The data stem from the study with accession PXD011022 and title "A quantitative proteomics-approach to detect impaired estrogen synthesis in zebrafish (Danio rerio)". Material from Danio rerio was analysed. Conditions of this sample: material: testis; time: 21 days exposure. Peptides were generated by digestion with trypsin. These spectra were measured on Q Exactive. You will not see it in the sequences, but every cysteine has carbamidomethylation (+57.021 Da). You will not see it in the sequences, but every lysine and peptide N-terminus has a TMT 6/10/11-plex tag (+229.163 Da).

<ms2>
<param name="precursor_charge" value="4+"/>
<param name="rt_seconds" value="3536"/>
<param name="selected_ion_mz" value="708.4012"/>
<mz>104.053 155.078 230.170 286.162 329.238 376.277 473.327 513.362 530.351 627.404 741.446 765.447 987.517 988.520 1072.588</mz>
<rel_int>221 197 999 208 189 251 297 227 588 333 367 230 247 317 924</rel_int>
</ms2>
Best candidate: VAINNMDLSVVDKDQSIGPK - good, 90%
Elemental formula: C115[13C]12H215N28[15N]3O38S; Precursor mass error: -4.3 ppm; Source protein: Dolichyl-diphosphooligosaccharide--protein glycosyltransferase subunit 2 isoform X1 (rpn2, A0AC58GPH3); Taxon: Danio rerio; Neutral mass: 2829.576 Da; Residues whose order the peaks leave open: A2-I3, M6-D7, L8-I17
Matched peaks:
  230.17 whole tag
  530.35 y3
  741.45 b5
  627.40 b4
  473.33 y2
  376.28 y1
  987.52 b7
  513.36 b3
  104.05 imm(M)
  329.24 b1